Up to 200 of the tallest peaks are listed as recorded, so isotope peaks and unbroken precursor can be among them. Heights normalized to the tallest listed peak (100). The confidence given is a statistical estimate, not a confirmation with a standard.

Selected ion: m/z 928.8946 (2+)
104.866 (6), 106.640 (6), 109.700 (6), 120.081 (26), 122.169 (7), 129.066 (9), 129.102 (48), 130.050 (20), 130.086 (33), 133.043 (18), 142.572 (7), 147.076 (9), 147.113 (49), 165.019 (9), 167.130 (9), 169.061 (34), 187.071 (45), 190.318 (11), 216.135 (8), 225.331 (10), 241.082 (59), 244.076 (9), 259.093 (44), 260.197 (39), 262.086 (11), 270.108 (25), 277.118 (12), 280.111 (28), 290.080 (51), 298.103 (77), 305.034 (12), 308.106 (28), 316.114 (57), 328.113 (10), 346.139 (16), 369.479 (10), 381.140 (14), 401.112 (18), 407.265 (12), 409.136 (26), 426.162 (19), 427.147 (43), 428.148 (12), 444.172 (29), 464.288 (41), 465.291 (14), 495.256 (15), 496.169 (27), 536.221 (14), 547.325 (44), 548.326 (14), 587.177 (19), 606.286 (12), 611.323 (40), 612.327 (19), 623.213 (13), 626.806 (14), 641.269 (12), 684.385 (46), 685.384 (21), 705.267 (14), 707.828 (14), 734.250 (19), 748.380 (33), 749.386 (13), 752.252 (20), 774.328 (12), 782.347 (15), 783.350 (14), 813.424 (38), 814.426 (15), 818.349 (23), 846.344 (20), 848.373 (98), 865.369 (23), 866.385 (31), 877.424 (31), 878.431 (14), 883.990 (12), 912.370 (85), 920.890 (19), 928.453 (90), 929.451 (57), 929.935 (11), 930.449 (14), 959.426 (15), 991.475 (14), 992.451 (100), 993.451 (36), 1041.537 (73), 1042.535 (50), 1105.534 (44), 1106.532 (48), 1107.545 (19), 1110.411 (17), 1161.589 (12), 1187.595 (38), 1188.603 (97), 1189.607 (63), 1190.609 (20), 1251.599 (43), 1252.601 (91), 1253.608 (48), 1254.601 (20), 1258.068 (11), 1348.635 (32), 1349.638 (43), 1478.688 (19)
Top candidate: EGEEC[+57.0215]FIDEHM[+15.9949]GFIK
Conf.: firm
PTMs: carbamidomethylation on C5 and oxidation on M11 | Elemental formula: C80H117N19O28S2 | Precursor error: -0.6 ppm | Share of listed intensity explained: 62% | Bonds covered: 12 of 14 | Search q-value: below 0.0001 | Precursor neutral mass: 1855.775 Da | Stretches of unproven order: E1-G2, E4-C5
Peaks accounted for: 147.113 y1, 260.197 y2, 407.265 y3, 464.288 y4, 611.323 y5, 748.380 y6, 877.424 y7, 992.451 y8, 1105.534 y9, 1252.601 y10, 626.806 y10++, 187.071 b2, 316.114 b3, 752.252 b6, 129.102 y1-H2O, 130.086 y1-NH3, 547.325 y5-CH4SO, 684.385 y6-CH4SO, 813.424 y7-CH4SO, 928.453 y8-CH4SO, 1041.537 y9-CH4SO, 1188.603 y10-CH4SO, 1348.635 y11-CH4SO, 169.061 b2-H2O, 298.103 b3-H2O, 427.147 b4-H2O, 587.177 b5-H2O, 734.250 b6-H2O, 536.221 internal-C[+57.0215]FID, 120.081 Imm-F, 133.043 Imm-C(cam), 428.148 b4-H2O isotope, 465.291 y4 isotope, 548.326 y5-CH4SO isotope, 612.327 y5 isotope, 685.384 y6-CH4SO isotope, 749.386 y6 isotope, 814.426 y7-CH4SO isotope, 878.431 y7 isotope, 929.451 y8-CH4SO isotope, 930.449 y8-CH4SO 2nd isotope, 993.451 y8 isotope, 1042.535 y9-CH4SO isotope, 1106.532 y9 isotope, 1107.545 y9 2nd isotope, 1189.607 y10-CH4SO isotope, 1190.609 y10-CH4SO 2nd isotope, 1253.608 y10 isotope, 1254.601 y10 2nd isotope, 1349.638 y11-CH4SO isotope

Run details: The sample analysed here came from Prevotella intermedia ATCC 25611 = DSM 20706. Sample conditions: strain: ATCC 25611. Enzyme used for proteolysis: trypsin. Spectrometer: Orbitrap Fusion Lumos.